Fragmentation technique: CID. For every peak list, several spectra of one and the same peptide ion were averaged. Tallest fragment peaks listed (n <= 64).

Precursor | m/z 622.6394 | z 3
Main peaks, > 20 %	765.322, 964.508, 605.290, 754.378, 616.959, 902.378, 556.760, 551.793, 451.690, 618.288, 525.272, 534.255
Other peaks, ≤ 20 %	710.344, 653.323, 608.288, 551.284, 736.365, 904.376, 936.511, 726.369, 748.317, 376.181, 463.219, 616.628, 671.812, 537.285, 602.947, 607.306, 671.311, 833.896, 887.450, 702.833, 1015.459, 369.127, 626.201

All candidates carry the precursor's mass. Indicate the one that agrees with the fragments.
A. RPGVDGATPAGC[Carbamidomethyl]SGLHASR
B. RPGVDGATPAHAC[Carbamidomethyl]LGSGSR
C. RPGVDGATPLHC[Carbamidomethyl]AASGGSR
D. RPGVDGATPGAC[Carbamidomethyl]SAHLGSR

Selected: C, RPGVDGATPLHC[Carbamidomethyl]AASGGSR. Matched b and y ion counts: 8 for A, 9 for B, 14 for C and 8 for D.

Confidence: secure, 99%
Identified fragments: 765.322 y8; 964.508 b10; 605.290 y7; 754.378 b8; 616.959 precursor-NH3+++; 902.378 y9; 556.760 y11++; 551.793 b11++ M+1; 451.690 y9++; 525.272 b5; 534.255 y6; 653.323 b7; 551.284 b11++; 736.365 b8-H2O; 936.511 a10; 726.369 a8; 463.219 y5; 616.628 precursor-H2O+++; 671.812 y14++ M+1; 671.311 y14++; 1015.459 y10; 369.127 int. HC[Carbamidomethyl]A